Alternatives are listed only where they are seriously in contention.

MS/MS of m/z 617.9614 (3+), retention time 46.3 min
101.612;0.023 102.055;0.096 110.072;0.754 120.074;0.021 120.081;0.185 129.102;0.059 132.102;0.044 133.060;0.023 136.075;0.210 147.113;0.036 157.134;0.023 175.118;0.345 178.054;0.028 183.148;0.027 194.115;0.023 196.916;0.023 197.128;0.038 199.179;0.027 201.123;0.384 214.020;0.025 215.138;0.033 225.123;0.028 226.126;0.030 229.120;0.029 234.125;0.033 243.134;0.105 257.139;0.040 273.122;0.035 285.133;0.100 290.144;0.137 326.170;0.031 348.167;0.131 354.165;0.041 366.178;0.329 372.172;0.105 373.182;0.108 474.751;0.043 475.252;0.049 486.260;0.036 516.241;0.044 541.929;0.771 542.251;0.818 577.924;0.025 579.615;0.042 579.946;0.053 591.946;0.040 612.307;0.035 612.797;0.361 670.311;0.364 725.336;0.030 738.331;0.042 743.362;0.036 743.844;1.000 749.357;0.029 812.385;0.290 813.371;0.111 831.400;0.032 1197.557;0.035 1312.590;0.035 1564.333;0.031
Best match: DIHFDFEYLRPQ(deam)DR 98%
Theoretical neutral mass: 1850.8588 Da
Precursor mass error: +1.9 ppm
Order taken from the database: F6-E7, Y8-R10, P11-Q12
Fragment assignments: 102.06 imm E; 110.07 imm H; 120.08 imm F; 136.08 imm Y; 175.12 y1; 201.12 a2; 229.12 b2; 257.14 internal HF-CO; 273.12 y2-NH3; 285.13 internal HF; 290.14 y2; 348.17 b3-H2O; 366.18 b3; 474.75 y7^2; 475.25 y7^2 13C; 516.24 y4; 579.62 y13^3; 579.95 y13^3 13C; 612.80 y9^2; 670.31 y10^2; 743.84 y11^2; 812.39 y12^2

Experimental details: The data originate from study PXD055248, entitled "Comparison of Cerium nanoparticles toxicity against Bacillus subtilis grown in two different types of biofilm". The sample material stems from Bacillus subtilis. Experimental condition: strain: NCIB3610. Proteolytic enzyme: trypsin. The peptides were measured on Q Exactive.